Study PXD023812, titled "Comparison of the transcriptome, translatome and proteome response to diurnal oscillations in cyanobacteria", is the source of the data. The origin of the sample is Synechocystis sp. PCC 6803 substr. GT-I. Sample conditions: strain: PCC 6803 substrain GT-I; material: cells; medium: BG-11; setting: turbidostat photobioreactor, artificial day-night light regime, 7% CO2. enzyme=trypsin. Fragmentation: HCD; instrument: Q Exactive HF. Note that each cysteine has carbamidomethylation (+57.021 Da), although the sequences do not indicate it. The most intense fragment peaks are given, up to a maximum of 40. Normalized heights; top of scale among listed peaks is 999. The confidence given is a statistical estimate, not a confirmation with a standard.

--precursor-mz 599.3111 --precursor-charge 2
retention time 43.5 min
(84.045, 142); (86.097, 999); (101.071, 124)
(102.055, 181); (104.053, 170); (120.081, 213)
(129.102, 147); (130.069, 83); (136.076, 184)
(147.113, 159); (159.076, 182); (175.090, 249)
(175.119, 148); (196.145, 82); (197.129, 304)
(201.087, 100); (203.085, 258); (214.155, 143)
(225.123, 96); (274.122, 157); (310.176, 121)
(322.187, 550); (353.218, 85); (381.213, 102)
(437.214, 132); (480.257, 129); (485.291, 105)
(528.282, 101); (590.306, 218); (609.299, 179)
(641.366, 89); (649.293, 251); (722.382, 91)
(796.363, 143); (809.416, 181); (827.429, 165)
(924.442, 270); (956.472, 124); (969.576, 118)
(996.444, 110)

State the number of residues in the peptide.
Its length is 10 residues.

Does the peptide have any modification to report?
No reportable modification.

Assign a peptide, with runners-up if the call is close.
* QLEGELFAYK | high

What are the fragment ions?
  84.045 E-H2O immonium
  86.097 L/I immonium
  101.071 a1
  102.055 E immonium
  120.081 F immonium
  129.102 y1-H2O
  136.076 Y immonium
  147.113 y1
  214.155 a2
  225.123 b2-NH3
  310.176 y2
  381.213 y3
  528.282 y4
  590.306 parent-H2O++
  641.366 y5
  809.416 y7-H2O
  827.429 y7
  956.472 y8